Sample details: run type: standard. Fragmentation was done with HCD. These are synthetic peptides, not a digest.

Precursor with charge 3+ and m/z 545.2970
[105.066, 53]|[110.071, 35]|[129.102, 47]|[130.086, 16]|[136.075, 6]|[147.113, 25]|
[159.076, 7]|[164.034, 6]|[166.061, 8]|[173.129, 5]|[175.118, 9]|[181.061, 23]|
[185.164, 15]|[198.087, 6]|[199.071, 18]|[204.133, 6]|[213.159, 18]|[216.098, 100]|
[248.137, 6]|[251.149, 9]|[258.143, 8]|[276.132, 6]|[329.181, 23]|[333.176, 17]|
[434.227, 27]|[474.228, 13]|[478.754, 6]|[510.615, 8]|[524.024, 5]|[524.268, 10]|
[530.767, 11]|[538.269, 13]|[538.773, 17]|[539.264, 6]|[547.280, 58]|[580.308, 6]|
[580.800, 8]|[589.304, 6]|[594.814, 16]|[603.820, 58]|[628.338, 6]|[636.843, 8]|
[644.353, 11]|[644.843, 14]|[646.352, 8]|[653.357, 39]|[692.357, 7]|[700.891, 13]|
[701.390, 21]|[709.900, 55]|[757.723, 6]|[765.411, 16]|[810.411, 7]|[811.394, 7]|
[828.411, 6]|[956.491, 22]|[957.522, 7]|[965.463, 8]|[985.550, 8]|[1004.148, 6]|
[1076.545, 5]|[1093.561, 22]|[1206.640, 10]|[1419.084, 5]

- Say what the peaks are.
  147.113 (y1 +K), 333.176 (y3 +GE), 434.227 (y4 +T), 956.491 (y8), 478.754 (y8++), 1093.561 (y9 +H), 547.280 (y9++), 1206.640 (y10 +I), 603.820 (y10++), 653.357 (y11++ +V), 709.900 (y12++ +L), 216.098 (b2 +SQ), 329.181 (b3 +L), 129.102 (y1-H2O), 130.086 (y1-NH3), 258.143 (y2-H2O), 810.411 (y7-H2O), 811.394 (y7-NH3), 1076.545 (y9-NH3), 538.269 (y9-H2O++), 538.773 (y9-NH3++), 594.814 (y10-H2O++), 644.353 (y11-H2O++), 644.843 (y11-NH3++), 700.891 (y12-H2O++), 701.390 (y12-NH3++), 765.411 (y13-NH3++), 198.087 (b2-H2O), 199.071 (b2-NH3), 159.076 (internal-TG), 185.164 (internal-LV-CO), 213.159 (internal-LV), 251.149 (internal-IH), 110.071 (immonium H)

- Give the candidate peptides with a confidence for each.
  - SQLVIHQRTHTGEK (prob. 0.99)

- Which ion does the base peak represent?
  m/z 216.098 is labelled b2, which refers to the first 2 residues (SQ), charge 1+.

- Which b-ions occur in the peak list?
  b2 and b3.

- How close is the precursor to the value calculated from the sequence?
  Error -0.3 ppm vs. calculated m/z 545.2971.

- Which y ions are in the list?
  y1, y3, y4, y8, y9, y10, y11 and y12.